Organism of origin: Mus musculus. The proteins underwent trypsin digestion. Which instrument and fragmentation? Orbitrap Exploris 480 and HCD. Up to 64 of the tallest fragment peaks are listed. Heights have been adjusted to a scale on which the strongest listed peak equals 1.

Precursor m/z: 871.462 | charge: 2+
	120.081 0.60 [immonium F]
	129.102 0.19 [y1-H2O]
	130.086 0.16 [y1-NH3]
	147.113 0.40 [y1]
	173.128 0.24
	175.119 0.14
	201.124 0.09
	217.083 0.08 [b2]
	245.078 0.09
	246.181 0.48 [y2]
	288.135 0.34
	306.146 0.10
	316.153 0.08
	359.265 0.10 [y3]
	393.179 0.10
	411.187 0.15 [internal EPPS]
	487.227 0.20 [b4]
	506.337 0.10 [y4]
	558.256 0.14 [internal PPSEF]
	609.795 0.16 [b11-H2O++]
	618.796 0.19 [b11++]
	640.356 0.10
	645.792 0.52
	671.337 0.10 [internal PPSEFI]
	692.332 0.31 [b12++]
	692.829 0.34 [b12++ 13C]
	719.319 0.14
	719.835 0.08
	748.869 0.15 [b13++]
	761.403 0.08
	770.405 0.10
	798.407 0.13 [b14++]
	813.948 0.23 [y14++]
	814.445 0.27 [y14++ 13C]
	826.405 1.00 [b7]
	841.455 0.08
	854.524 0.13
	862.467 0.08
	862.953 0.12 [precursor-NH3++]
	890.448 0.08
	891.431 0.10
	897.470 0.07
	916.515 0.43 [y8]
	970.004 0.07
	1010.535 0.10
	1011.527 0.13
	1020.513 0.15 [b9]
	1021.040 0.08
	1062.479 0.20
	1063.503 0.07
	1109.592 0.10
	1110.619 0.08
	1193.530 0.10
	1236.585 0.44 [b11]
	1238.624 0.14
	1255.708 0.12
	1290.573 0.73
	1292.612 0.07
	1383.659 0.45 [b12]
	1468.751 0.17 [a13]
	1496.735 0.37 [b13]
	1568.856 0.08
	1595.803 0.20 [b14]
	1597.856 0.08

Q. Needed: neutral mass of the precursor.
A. A neutral mass of 1740.909 Da follows from (m/z − 1.00728) × 2.

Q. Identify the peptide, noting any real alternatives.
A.
1) DTNRPLEPPSEFIVK, probability 99%

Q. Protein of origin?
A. Cadherin-11 (Cdh11, P55288), residues 134 to 148.

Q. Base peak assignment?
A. m/z: 826.405 | Ion: b7 | Description: the first 7 residues (DTNRPLE), charge 1+

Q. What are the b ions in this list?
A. b2, b4, b7, b9, b11, b12, b13 and b14.

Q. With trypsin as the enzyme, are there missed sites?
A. Zero missed sites.